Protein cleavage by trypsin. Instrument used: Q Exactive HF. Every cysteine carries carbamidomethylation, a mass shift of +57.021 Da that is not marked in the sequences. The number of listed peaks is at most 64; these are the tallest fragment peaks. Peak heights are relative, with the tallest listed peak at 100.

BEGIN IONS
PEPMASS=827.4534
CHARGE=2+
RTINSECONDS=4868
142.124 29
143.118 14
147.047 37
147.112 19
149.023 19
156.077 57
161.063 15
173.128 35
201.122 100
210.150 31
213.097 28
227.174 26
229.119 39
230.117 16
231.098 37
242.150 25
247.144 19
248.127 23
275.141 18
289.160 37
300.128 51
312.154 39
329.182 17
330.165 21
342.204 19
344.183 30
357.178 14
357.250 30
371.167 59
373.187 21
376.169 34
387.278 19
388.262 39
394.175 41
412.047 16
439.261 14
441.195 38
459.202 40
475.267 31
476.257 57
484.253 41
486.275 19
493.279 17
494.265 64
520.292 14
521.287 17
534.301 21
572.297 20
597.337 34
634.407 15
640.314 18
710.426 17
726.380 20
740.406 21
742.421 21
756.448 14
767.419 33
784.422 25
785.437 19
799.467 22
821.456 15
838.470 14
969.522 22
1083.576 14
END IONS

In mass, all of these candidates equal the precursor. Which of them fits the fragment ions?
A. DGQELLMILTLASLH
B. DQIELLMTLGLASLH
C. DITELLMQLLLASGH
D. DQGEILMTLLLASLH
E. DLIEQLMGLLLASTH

Candidate C, DITELLMQLLLASGH.

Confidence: 99%
Peak annotations: y1 (156.077), y2 (213.097), y3 (300.128), y4 (371.167), y5 (484.253), y6 (597.337), y7 (710.426), y8 (838.470), y9 (969.522), b2 (229.119), b3 (330.165), b4 (459.202), b5 (572.297), y8-NH3 (821.456), y9-H2O(2+) (476.257), b3-H2O (312.154), b4-H2O (441.195), a2 (201.122), internal LASG (329.182), internal ITE (344.183), internal LMQ (373.187), internal LLMQ (486.275)